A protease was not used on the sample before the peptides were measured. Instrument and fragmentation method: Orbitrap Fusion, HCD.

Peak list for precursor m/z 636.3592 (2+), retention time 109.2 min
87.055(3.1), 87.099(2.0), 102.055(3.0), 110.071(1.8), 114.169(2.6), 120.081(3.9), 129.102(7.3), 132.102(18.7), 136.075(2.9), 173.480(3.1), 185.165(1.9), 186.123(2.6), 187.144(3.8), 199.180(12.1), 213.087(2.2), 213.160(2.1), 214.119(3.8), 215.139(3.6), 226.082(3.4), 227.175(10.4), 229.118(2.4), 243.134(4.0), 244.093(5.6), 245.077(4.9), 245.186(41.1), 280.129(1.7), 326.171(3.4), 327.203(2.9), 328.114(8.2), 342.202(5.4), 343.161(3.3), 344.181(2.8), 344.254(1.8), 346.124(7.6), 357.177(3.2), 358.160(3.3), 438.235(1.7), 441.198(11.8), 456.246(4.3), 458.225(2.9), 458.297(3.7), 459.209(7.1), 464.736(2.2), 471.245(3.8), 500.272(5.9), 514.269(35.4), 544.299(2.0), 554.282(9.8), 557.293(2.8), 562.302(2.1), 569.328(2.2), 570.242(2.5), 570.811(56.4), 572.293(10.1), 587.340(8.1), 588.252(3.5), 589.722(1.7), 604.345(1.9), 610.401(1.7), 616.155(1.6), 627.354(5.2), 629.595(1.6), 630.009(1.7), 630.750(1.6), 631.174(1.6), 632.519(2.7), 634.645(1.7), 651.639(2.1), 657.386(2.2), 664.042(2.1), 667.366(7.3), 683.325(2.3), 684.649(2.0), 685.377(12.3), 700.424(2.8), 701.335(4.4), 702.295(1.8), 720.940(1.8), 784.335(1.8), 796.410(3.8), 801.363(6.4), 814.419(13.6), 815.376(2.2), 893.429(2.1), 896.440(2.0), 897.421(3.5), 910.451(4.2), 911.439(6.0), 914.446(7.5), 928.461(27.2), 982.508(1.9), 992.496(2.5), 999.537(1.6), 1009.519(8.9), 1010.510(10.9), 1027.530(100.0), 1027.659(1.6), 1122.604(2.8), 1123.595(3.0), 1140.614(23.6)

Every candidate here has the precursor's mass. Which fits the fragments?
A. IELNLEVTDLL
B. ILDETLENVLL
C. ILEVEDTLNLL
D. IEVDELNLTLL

B, peptide ILDETLENVLL.

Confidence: 99%
Identified fragments: 87.055 is N immonium | 102.055 is E immonium | 132.102 is y1 | 185.165 is internal VL-CO | 186.123 is internal NV-CO | 187.144 is internal TL-CO | 199.180 is a2 | 213.160 is internal VL | 214.119 is internal NV | 215.139 is internal TL | 226.082 is internal EN-H2O | 227.175 is b2 | 229.118 is internal LD | 243.134 is internal LE | 244.093 is internal EN | 245.077 is internal DE | 245.186 is y2 | 326.171 is internal ETL-H2O | 327.203 is internal NVL | 328.114 is internal DET-H2O | 342.202 is b3 | 343.161 is internal ENV | 344.181 is internal ETL | 344.254 is y3 | 346.124 is internal DET | 357.177 is internal LEN | 358.160 is internal LDE | 456.246 is internal LENV | 458.225 is internal TLEN | 458.297 is y4 | 459.209 is internal LDET | 471.245 is b4 | 544.299 is a5 | 554.282 is b5-H2O | 569.328 is y5-H2O | 572.293 is b5 | 587.340 is y5 | 627.354 is p-H2O^2+ | 657.386 is a6 | 667.366 is b6-H2O | 685.377 is b6 | 700.424 is y6 | 796.410 is b7-H2O | 814.419 is b7 | 910.451 is b8-H2O | 911.439 is b8-NH3 | 928.461 is b8 | 999.537 is a9 | 1009.519 is b9-H2O | 1010.510 is b9-NH3 | 1027.530 is b9 | 1122.604 is b10-H2O | 1123.595 is b10-NH3 | 1140.614 is b10